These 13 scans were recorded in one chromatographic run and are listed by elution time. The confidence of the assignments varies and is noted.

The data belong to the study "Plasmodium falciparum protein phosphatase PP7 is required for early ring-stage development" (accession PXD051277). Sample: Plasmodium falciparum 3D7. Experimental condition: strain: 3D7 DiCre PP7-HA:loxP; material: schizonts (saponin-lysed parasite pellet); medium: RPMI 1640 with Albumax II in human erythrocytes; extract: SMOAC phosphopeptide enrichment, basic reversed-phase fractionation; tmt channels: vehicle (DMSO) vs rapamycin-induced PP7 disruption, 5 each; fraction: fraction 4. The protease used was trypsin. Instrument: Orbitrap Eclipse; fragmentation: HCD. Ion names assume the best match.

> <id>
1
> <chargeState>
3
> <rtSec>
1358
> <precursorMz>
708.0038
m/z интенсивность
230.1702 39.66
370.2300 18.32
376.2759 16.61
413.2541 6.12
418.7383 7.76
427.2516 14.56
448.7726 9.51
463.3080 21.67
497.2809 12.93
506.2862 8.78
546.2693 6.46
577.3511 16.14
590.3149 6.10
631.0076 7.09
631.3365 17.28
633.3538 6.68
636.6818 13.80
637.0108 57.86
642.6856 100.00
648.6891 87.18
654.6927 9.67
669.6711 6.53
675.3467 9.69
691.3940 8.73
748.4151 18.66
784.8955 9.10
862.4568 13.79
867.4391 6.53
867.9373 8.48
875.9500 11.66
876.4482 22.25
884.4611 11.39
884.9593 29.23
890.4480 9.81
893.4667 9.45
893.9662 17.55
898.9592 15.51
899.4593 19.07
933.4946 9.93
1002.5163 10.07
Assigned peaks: 376.2759 y1 +K[+229.1629]; 463.3080 y2 +S; 577.3511 y3 +N; 691.3940 y4 +N; 748.4151 y5 +G; 862.4568 y6 +N; 933.4946 y7 +A; 1002.5163 y8-H3PO4; 370.2300 b4-H3PO4 2+; 427.2516 b5-H3PO4 2+; 546.2693 b7-H3PO4 2+; 675.3467 precursor-H3PO4 3+; 230.1702 tag ion
Match: [+229.1629]-RRQS[+79.9663]NAS[+79.9663]ANGNNSK[+229.1629] (0.99)
Elemental formula: C72[13C]8H140N28[15N]2O33P2
Matched intensity: 28%
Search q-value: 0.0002
Protein match: Protein transport protein Sec61 subunit beta (PF3D7_0821800, C0H4W6)
Protein positions: 17-30
Organism: Plasmodium falciparum

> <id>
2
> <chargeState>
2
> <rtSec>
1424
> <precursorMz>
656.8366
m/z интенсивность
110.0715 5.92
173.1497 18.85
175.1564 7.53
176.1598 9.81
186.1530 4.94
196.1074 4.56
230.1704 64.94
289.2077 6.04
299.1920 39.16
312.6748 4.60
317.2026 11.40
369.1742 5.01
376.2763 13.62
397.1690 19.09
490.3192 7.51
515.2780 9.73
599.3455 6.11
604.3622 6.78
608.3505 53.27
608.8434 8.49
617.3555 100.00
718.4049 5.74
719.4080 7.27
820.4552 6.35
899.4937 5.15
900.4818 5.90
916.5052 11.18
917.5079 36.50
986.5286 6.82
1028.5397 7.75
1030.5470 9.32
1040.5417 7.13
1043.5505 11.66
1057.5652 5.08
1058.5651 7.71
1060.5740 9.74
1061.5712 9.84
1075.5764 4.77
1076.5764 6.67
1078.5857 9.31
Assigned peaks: 376.2763 y1 +K[+229.1629]; 490.3192 y2 +N; 604.3622 y3 +N; 718.4049 y4 +N; 916.5052 y6 +PT; 397.1690 b1 +[+229.1629]-S[+79.9663]; 369.1742 a1; 230.1704 tag ion
Match: [+229.1629]-S[+79.9663]PTNNNK[+229.1629] (0.90)
Elemental formula: C46[13C]8H92N13[15N]2O20P
Matched intensity: 23%
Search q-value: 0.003
Protein match: Ubiquitin carboxyl-terminal hydrolase, putative (PF3D7_0726500, Q8IBJ1)
Protein positions: 1356-1362
Organism: Plasmodium falciparum

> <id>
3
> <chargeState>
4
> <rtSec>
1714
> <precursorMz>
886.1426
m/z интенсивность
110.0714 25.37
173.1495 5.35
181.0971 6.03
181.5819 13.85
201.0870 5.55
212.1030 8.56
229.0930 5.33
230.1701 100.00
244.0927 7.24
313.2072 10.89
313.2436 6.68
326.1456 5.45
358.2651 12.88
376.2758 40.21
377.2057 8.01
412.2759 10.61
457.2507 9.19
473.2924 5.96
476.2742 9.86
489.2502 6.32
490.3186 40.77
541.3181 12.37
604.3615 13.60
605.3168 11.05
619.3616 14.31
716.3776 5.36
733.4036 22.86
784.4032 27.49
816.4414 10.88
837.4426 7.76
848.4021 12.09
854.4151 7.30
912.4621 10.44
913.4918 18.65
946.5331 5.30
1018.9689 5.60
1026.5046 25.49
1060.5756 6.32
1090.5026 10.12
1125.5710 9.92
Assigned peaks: 376.2758 y1 +K[+229.1629]; 490.3186 y2 +N; 619.3616 y3 +E; 733.4036 y4 +N; 489.2502 y6 2+ +PM[+15.9949]; 377.2057 b1 +[+229.1629]-M[+15.9949]; 476.2742 b2 +V; 605.3168 b3 +E; 848.4021 b5 +QD; 1090.5026 b8 +AGN; 358.2651 y1-H2O; 473.2924 y2-NH3; 716.3776 y4-NH3; 816.4414 y5-CH4SO; 913.4918 y6-CH4SO; 457.2507 y6-CH4SO 2+; 412.2759 b2-CH4SO; 541.3181 b3-CH4SO; 784.4032 b5-CH4SO; 912.4621 b7-CH4SO; 1026.5046 b8-CH4SO; 1125.5710 b9-CH4SO; 244.0927 internal DAG; 110.0714 imm. H; 230.1701 tag ion
Match: [+229.1629]-M[+15.9949]VEQDAGNVHS[+79.9663]NNRDQNSNEPM[+15.9949]NENK[+229.1629] (0.50); or [+229.1629]-M[+15.9949]VEQDAGNVHSNNRDQNS[+79.9663]NEPM[+15.9949]NENK[+229.1629] (0.40)
The doubt is over which residue is modified.
Protein match: Uncharacterized protein (PF3D7_1014900, Q8IJP6)
Protein positions: 281-306
Organism: Plasmodium falciparum

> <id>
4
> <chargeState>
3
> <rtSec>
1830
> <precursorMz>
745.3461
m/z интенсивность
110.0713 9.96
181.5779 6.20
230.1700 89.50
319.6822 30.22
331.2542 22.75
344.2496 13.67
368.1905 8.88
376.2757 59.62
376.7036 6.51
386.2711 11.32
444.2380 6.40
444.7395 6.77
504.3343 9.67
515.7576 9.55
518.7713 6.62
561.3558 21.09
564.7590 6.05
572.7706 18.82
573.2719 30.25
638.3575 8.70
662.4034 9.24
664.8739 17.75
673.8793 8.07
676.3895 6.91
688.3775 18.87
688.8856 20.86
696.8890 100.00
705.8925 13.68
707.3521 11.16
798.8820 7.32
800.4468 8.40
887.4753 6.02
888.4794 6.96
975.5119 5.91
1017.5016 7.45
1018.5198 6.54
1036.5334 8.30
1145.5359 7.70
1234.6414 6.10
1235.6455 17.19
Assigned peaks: 376.2757 y1 +K[+229.1629]; 504.3343 y2 +Q; 561.3558 y3 +G; 662.4034 y4 +T; 386.2711 b1 +[+229.1629]-R; 638.3575 b3 +HD; 319.6822 b3 2+; 376.7036 b4 2+ +N; 572.7706 b7 2+ +YND; 368.1905 b4-NH3 2+; 110.0713 imm. H; 230.1700 tag ion
Match: [+229.1629]-RHDNYNDSS[+79.9663]SSTGQK[+229.1629] (0.25); or [+229.1629]-RHDNYNDSSSS[+79.9663]TGQK[+229.1629] (0.25); or [+229.1629]-RHDNYNDS[+79.9663]SSSTGQK[+229.1629] (0.20); or [+229.1629]-RHDNYNDSSS[+79.9663]STGQK[+229.1629] (0.20)
The doubt is over which residue is modified.
Protein match: Sphingomyelin phosphodiesterase (PF3D7_1238600, Q8I537)
Protein positions: 91-105
Organism: Plasmodium falciparum

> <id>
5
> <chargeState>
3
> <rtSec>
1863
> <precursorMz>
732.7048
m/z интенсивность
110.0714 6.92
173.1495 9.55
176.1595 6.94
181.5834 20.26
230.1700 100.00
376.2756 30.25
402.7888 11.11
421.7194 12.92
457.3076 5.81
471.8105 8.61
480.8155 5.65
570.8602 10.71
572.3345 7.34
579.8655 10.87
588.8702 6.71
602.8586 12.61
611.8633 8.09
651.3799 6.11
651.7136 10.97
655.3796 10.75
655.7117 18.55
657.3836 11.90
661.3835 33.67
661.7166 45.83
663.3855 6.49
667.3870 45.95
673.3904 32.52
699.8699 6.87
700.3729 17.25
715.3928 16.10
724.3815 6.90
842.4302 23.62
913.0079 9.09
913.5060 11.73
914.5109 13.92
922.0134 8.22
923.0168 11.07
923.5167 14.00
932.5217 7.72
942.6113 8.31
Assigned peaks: 376.2756 y1 +K[+229.1629]; 402.7888 y3 2+ +AK[+229.1629]; 457.3076 b2 +[+229.1629]-AR; 572.3345 b3 +D; 480.8155 y5-H3PO4 2+; 579.8655 y7-H3PO4 2+; 842.4302 b7-H3PO4; 421.7194 b7-H3PO4 2+; 230.1700 tag ion
Match: [+229.1629]-ARDGGSS[+79.9663]PTSS[+79.9663]AK[+229.1629]K[+229.1629] (0.50); or [+229.1629]-ARDGGSS[+79.9663]PTS[+79.9663]SAK[+229.1629]K[+229.1629] (0.30)
The doubt is over which residue is modified.

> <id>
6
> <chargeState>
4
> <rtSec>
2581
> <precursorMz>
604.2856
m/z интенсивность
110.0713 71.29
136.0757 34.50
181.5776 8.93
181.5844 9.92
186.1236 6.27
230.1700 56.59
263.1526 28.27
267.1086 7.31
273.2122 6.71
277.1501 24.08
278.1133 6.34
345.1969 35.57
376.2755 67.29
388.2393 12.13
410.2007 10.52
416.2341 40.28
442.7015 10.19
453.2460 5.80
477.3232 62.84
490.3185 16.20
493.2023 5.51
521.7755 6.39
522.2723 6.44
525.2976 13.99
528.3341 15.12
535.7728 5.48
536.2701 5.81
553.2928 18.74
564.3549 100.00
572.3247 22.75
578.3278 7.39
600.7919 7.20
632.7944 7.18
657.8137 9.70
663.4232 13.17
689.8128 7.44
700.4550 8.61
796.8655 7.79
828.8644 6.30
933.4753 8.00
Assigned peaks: 376.2755 y1 +K[+229.1629]; 477.3232 y2 +T; 564.3549 y3 +S; 663.4232 y4 +V; 345.1969 b1 +[+229.1629]-D; 416.2341 b2 +A; 553.2928 b3 +H; 277.1501 b3 2+; 388.2393 a2; 525.2976 a3; 267.1086 internal HE; 278.1133 internal NY; 110.0713 imm. H; 136.0757 imm. Y; 230.1700 tag ion
Match: [+229.1629]-DAHM[+15.9949]NS[+79.9663]LHENYNVSTK[+229.1629] (0.80); or [+229.1629]-DAHM[+15.9949]NSLHENY[+79.9663]NVSTK[+229.1629] (0.10)
The doubt is over which residue is modified.
Protein match: Uncharacterized protein (PF3D7_1140400, Q8IHW1)
Protein positions: 25-40
Organism: Plasmodium falciparum

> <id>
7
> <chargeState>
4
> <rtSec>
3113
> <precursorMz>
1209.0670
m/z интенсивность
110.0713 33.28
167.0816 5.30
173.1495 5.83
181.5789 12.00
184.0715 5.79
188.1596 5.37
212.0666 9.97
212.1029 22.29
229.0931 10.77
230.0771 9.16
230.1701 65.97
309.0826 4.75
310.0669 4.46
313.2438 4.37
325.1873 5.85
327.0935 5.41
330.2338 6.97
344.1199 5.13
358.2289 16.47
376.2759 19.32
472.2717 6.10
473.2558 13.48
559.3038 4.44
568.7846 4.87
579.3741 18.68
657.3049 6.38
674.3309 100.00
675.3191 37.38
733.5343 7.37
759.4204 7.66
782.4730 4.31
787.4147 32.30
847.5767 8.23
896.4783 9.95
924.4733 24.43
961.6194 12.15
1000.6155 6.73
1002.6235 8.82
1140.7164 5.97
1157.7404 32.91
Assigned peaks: 376.2759 y1 +K[+229.1629]; 733.5343 y2 +K[+229.1629]; 847.5767 y3 +N; 961.6194 y4 +N; 1157.7404 y6 +PV; 579.3741 y6 2+; 358.2289 b1 +[+229.1629]-Q; 472.2717 b2 +N; 559.3038 b3 +S; 674.3309 b4 +D; 787.4147 b5 +I; 924.4733 b6 +H; 1140.7164 y6-NH3; 657.3049 b4-NH3; 330.2338 a1; 759.4204 a5; 896.4783 a6; 212.1029 internal PN; 229.0931 internal NN; 230.0771 internal ND; 325.1873 internal PNI; 344.1199 internal NND; 782.4730 internal PVNNK[+229.1629]; 110.0713 imm. H; 230.1701 tag ion
Match: [+229.1629]-QNSDIHPNINNDNNDNNENNDNNENNDNNIPVNNK[+229.1629]K[+229.1629] (0.90)
Elemental formula: C185[13C]12H309N62[15N]3O77
Matched intensity: 78%
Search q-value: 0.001
Protein match: MSP7-like protein (PF3D7_1334500, Q8IDY3)
Protein positions: 337-372
Organism: Plasmodium falciparum

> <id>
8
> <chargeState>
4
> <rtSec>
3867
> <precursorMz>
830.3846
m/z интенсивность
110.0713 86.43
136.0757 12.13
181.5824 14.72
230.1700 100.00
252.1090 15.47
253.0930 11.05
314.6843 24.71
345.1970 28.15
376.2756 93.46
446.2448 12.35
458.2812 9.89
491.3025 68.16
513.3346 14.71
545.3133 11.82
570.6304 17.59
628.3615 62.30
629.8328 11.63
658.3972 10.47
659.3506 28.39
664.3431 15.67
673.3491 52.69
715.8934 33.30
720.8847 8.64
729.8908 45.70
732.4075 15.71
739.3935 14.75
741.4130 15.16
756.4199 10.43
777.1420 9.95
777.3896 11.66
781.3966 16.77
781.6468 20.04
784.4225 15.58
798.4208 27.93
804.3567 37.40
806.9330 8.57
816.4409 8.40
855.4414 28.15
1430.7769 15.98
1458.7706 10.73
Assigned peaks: 376.2756 y1 +K[+229.1629]; 491.3025 y2 +D; 628.3615 y3 +H; 314.6843 y3 2+; 756.4199 y4 +Q; 345.1970 b1 +[+229.1629]-D; 458.2812 b2 +I; 545.3133 b3 +S; 658.3972 b4 +L; 629.8328 b9 2+; 673.3491 b10 2+ +S; 1458.7706 b11 +I; 729.8908 b11 2+; 798.4208 b12 2+ +H; 855.4414 b13 2+ +N; 570.6304 b13 3+; 739.3935 y4-NH3; 664.3431 b10-H2O 2+; 720.8847 b11-H2O 2+; 1430.7769 a11; 252.1090 internal HN; 253.0930 internal HD; 110.0713 imm. H; 136.0757 imm. Y; 230.1700 tag ion
Match: [+229.1629]-DISLSRNENSIHNIS[+79.9663]ENS[+79.9663]YQHDK[+229.1629] (0.65); or [+229.1629]-DISLSRNENSIHNIS[+79.9663]ENSY[+79.9663]QHDK[+229.1629] (0.20); or [+229.1629]-DISLSRNENSIHNISENS[+79.9663]Y[+79.9663]QHDK[+229.1629] (0.10)
The doubt is over which residue is modified.
Protein match: Uncharacterized protein (PF3D7_1227700, Q8I5E1)
Protein positions: 104-126
Organism: Plasmodium falciparum

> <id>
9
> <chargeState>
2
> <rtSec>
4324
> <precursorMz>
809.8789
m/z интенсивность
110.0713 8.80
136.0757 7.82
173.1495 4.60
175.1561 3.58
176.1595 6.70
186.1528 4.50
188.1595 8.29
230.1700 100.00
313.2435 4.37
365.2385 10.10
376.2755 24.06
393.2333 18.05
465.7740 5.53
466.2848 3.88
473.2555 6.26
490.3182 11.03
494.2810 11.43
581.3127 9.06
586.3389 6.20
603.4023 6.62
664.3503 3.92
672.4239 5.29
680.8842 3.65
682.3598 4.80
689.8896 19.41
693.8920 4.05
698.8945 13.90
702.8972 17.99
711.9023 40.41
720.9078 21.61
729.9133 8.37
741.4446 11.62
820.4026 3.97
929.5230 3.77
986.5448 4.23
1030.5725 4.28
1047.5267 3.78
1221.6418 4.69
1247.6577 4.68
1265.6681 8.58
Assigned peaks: 376.2755 y1 +K[+229.1629]; 490.3182 y2 +N; 603.4023 y3 +L; 393.2333 b1 +[+229.1629]-Y; 494.2810 b2 +T; 581.3127 b3 +S; 682.3598 b4 +T; 672.4239 y4-H3PO4; 664.3503 b4-H2O; 365.2385 a1; 466.2848 a2; 136.0757 imm. Y; 230.1700 tag ion
Match: [+229.1629]-YTSTS[+79.9663]S[+79.9663]LNK[+229.1629] (0.95)
Elemental formula: C58[13C]8H111N13[15N]2O27P2
Matched intensity: 48%
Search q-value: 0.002
Protein match: Alpha/beta-hydrolase, putative (PF3D7_1328500, A0A5K1K859)
Protein positions: 255-263
Organism: Plasmodium falciparum

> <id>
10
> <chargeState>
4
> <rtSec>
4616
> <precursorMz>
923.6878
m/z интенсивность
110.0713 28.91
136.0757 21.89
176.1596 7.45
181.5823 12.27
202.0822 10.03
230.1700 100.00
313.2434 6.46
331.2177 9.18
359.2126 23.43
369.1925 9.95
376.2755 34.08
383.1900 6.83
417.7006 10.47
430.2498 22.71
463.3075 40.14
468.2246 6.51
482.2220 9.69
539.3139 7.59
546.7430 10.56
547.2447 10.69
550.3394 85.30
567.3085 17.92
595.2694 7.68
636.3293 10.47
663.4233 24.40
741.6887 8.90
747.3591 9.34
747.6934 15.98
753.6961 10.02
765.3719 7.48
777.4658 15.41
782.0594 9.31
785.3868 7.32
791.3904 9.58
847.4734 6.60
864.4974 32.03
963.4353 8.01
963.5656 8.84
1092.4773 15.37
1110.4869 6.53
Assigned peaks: 376.2755 y1 +K[+229.1629]; 463.3075 y2 +S; 550.3394 y3 +S; 663.4233 y4 +L; 777.4658 y5 +N; 864.4974 y6 +S; 963.5656 y7 +V; 359.2126 b1 +[+229.1629]-E; 430.2498 b2 +A; 567.3085 b3 +H; 847.4734 y6-NH3; 636.3293 b4-H3PO4; 765.3719 b5-H3PO4; 383.1900 b5-H3PO4 2+; 1110.4869 b8-H3PO4; 331.2177 a1; 539.3139 a3; 202.0822 internal SN; 110.0713 imm. H; 136.0757 imm. Y; 230.1700 tag ion
Match: [+229.1629]-EAHS[+79.9663]ESEEPVHK[+229.1629]NDGS[+79.9663]TLYVSNLSSK[+229.1629] (0.30); or [+229.1629]-EAHS[+79.9663]ESEEPVHK[+229.1629]NDGSTLY[+79.9663]VSNLSSK[+229.1629] (0.25); or [+229.1629]-EAHS[+79.9663]ESEEPVHK[+229.1629]NDGST[+79.9663]LYVSNLSSK[+229.1629] (0.20)
The doubt is over which residue is modified.

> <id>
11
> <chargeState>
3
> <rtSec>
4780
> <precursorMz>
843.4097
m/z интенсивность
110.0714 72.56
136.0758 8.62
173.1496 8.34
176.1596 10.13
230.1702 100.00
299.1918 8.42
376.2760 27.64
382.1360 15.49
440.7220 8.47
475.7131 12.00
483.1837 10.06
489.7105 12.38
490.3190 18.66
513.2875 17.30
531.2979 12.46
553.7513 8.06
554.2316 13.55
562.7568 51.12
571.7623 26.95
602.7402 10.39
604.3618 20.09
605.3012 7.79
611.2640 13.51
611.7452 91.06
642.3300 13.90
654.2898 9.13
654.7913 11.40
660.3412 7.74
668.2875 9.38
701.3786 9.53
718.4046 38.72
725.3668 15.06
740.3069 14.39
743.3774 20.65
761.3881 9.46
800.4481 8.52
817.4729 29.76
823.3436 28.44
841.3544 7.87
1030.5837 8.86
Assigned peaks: 376.2760 y1 +K[+229.1629]; 490.3190 y2 +N; 604.3618 y3 +N; 718.4046 y4 +N; 817.4729 y5 +V; 1030.5837 y7 +NV; 611.2640 b3 +[+229.1629]-S[+79.9663]VD; 740.3069 b4 +E; 841.3544 b5 +T; 489.7105 b6 2+ +H; 554.2316 b7 2+ +E; 611.7452 b8 2+ +D; 668.2875 b9 2+ +I; 701.3786 y4-NH3; 800.4481 y5-NH3; 513.2875 b3-H3PO4; 642.3300 b4-H3PO4; 743.3774 b5-H3PO4; 823.3436 b5-H2O; 440.7220 b6-H3PO4 2+; 562.7568 b8-H3PO4 2+; 602.7402 b8-H2O 2+; 382.1360 internal HED; 483.1837 internal DETH; 110.0714 imm. H; 136.0758 imm. Y; 230.1702 tag ion
Match: [+229.1629]-S[+79.9663]VDETHEDIYNVVNNNK[+229.1629] (0.99)
Elemental formula: C99[13C]8H169N26[15N]2O40P
Matched intensity: 82%
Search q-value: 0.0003
Protein match: Uncharacterized protein (PF3D7_1251600, Q8I4R8)
Protein positions: 226-242
Organism: Plasmodium falciparum

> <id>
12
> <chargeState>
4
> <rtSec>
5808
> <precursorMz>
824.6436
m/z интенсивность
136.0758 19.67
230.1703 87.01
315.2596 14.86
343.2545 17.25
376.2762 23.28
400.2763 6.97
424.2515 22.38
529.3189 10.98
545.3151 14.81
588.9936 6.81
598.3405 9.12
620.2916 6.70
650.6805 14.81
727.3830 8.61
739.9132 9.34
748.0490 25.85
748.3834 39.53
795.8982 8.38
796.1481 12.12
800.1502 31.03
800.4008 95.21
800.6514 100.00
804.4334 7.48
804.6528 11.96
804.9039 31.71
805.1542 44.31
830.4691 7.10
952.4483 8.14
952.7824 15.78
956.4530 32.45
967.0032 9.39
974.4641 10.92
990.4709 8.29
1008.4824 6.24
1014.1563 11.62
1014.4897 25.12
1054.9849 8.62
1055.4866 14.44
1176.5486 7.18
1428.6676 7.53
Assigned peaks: 376.2762 y1 +K[+229.1629]; 424.2515 y5 2+; 545.3151 y7 2+ +LE; 739.9132 y10 2+ +FLE; 804.4334 y11 2+ +E; 650.6805 y14 3+ +GER; 748.0490 y16 3+ +YE; 343.2545 b1 +[+229.1629]-I; 400.2763 b2 +G; 529.3189 b3 +E; 830.4691 y5-NH3; 967.0032 y14-NH3 2+; 598.3405 b4-H3PO4; 727.3830 b5-H3PO4; 956.4530 b7-H3PO4; 990.4709 b15-H3PO4 2+; 1054.9849 b16-H3PO4 2+; 315.2596 a1; 800.1502 precursor-H3PO4 4+; 136.0758 imm. Y; 230.1703 tag ion; 748.3834 y16 3+ isotope; 800.4008 precursor-H3PO4 4+ isotope; 800.6514 precursor-H3PO4 4+ 2nd isotope; 1055.4866 b16-H3PO4 2+ isotope
Match: [+229.1629]-IGES[+79.9663]ENDYEGEREFLELENSNRK[+229.1629] (0.98)
Elemental formula: C131[13C]8H218N35[15N]2O53P
Matched intensity: 75%
Protein match: Zinc finger protein, putative (PF3D7_1008100, Q8IJW2)
Protein positions: 2698-2720
Organism: Plasmodium falciparum

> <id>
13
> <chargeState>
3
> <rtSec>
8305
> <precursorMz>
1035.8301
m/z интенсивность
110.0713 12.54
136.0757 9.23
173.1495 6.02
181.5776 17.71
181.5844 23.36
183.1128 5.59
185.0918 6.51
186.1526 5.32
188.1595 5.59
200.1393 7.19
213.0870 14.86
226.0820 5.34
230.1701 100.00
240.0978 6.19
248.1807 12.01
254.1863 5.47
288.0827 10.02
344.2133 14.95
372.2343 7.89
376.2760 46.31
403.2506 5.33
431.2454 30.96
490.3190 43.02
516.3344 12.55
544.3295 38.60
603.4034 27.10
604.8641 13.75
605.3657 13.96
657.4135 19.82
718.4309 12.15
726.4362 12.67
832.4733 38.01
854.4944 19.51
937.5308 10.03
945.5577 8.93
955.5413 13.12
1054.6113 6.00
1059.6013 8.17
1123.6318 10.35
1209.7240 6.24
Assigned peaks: 376.2760 y1 +K[+229.1629]; 490.3190 y2 +N; 603.4034 y3 +I; 718.4309 y4 +D; 832.4733 y5 +N; 945.5577 y6 +I; 1059.6013 y7 +N; 344.2133 b1 +[+229.1629]-N; 431.2454 b2 +S; 544.3295 b3 +I; 657.4135 b4 +L; 726.4362 b5-H3PO4; 854.4944 b6-H3PO4; 955.5413 b7-H3PO4; 1054.6113 b8-H3PO4; 403.2506 a2; 516.3344 a3; 230.1701 tag ion
Match: [+229.1629]-NSILS[+79.9663]QTVS[+79.9663]LNGDAEQNINDINK[+229.1629] (0.90); or [+229.1629]-NSILSQT[+79.9663]VS[+79.9663]LNGDAEQNINDINK[+229.1629] (0.10)
The doubt is over which residue is modified.
Elemental formula: C118[13C]8H213N33[15N]2O51P2
Matched intensity: 68%
Protein match: NOT family protein, putative (PF3D7_1417200, Q8ILS4)
Protein positions: 1139-1161
Organism: Plasmodium falciparum